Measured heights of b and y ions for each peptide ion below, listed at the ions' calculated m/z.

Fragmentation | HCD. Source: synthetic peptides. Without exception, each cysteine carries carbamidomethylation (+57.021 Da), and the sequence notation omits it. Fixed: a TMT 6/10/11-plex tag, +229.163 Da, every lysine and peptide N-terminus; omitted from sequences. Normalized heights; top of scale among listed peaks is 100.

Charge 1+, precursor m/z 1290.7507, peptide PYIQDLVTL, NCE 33
> 490.286 40 "b2+",
> 603.370 35 "b3+",
> 731.429 21 "b4+",
> 846.456 100 "b5+",
> 959.540 61 "b6+",
> 1058.608 43 "b7+",
> 1159.656 10 "b8+"

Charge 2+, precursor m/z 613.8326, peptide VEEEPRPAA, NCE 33
> 258.145 18 "y3+",
> 329.239 13 "b1+",
> 458.281 9 "b2+",
> 485.264 37 "b6++",
> 511.299 100 "y5+",
> 533.790 1 "b7++",
> 569.309 5 "b8++",
> 587.324 18 "b3+",
> 640.341 7 "y6+",
> 716.366 80 "b4+",
> 769.384 5 "y7+",
> 898.427 8 "y8+"

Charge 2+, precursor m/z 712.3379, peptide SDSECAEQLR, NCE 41
> 175.119 100 "y1+",
> 288.203 17 "y2+",
> 317.202 18 "b1+",
> 416.262 41 "y3+",
> 432.229 63 "b2+",
> 519.261 24 "b3+",
> 545.304 7 "y4+",
> 616.341 12 "y5+",
> 648.304 65 "b4+",
> 776.372 34 "y6+",
> 808.334 65 "b5+",
> 879.372 48 "b6+",
> 905.415 9 "y7+",
> 992.447 79 "y8+",
> 1008.414 57 "b7+",
> 1107.474 14 "y9+",
> 1136.473 20 "b8+"

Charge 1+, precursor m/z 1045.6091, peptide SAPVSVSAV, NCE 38
> 189.123 1 "y2+",
> 276.155 2 "y3+",
> 317.202 70 "b1+",
> 388.239 100 "b2+",
> 485.292 21 "b3+",
> 584.361 43 "b4+",
> 658.377 2 "y7+",
> 671.393 59 "b5+",
> 729.414 1 "y8+",
> 770.461 15 "b6+",
> 857.493 16 "b7+",
> 928.530 4 "b8+"

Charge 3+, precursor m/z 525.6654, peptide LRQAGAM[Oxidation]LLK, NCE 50
> 250.181 34 "b2++",
> 314.211 10 "b3++",
> 343.254 34 "b1+",
> 349.729 5 "b4++",
> 376.276 100 "y1+",
> 378.240 23 "b5++",
> 413.758 32 "b6++",
> 487.276 4 "b7++",
> 489.360 66 "y2+",
> 499.355 33 "b2+",
> 602.444 19 "y3+",
> 627.414 3 "b3+",
> 698.451 3 "b4+",
> 755.473 16 "b5+",
> 820.516 1 "y5+",
> 826.510 21 "b6+"

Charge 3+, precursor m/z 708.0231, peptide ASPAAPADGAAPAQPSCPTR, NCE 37
> 175.119 7 "y1+",
> 373.219 6 "y3+",
> 388.239 8 "b2+",
> 507.245 5 "y9++",
> 556.329 18 "b4+",
> 627.366 100 "b5+",
> 717.335 43 "y6+",
> 795.456 4 "b7+",
> 845.393 8 "y7+",
> 910.483 9 "b8+",
> 916.431 10 "y8+",
> 967.505 7 "b9+",
> 1013.483 60 "y9+",
> 1038.542 6 "b10+",
> 1084.520 6 "y10+",
> 1109.579 8 "b11+"

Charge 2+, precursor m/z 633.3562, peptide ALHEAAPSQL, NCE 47
> 132.102 7 "y1+",
> 260.160 4 "y2+",
> 301.207 59 "b1+",
> 347.193 3 "y3+",
> 376.219 44 "b5++",
> 411.737 6 "b6++",
> 414.291 100 "b2+",
> 444.245 3 "y4+",
> 551.350 45 "b3+",
> 680.393 38 "b4+",
> 751.430 18 "b5+",
> 822.467 4 "b6+"

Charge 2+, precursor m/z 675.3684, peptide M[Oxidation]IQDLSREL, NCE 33
> 132.102 5 "y1+",
> 377.206 8 "b1+",
> 417.246 4 "y3+",
> 490.290 6 "b2+",
> 504.278 10 "y4+",
> 545.300 18 "b7++",
> 609.821 15 "b8++",
> 617.362 90 "y5+",
> 618.348 100 "b3+",
> 732.389 9 "y6+",
> 733.375 42 "b4+",
> 846.459 8 "b5+",
> 860.447 13 "y7+",
> 933.491 6 "b6+",
> 973.531 22 "y8+"

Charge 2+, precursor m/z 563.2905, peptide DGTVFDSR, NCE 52
> 175.119 35 "y1+",
> 262.151 100 "y2+",
> 345.197 14 "b1+",
> 377.178 1 "y3+",
> 402.219 12 "b2+",
> 503.266 29 "b3+",
> 602.335 7 "b4+",
> 781.384 2 "y7+"